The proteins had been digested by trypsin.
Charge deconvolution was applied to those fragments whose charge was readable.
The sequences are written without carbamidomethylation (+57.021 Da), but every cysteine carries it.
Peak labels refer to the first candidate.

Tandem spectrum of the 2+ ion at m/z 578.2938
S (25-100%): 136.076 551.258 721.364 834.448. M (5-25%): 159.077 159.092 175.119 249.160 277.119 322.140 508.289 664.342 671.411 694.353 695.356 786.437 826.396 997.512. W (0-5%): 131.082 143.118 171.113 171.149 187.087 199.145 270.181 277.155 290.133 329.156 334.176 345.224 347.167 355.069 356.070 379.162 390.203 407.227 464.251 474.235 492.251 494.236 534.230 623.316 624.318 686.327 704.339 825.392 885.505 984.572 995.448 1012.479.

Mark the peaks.
175.12 y1 +R; 347.17 y3 +GD; 494.24 y4 +F; 551.26 y5 +G; 664.34 y6 +L; 721.36 y7 +G; 834.45 y8 +I; 997.51 y9 +Y; 159.08 b2 +SA; 322.14 b3 +Y; 492.25 b5 +IG; 329.16 y3-18; 534.23 y5-17; 704.34 y7-17; 474.24 b5-18; 131.08 a2; 464.25 a5; 143.12 int IG-28; 171.11 int IG; 249.16 int YI-28; 277.16 int YI; 334.18 int YIG; 136.08 imm Y

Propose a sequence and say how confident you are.
1. SAYIGLGFGDR (prob. 99%)

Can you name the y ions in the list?
y1, y3, y4, y5, y6, y7, y8 and y9.

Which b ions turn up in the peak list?
b2, b3 and b5.

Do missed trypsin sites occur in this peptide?
There are none.

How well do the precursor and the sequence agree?
From the calculated m/z, 578.2933, an error of +0.9 ppm follows.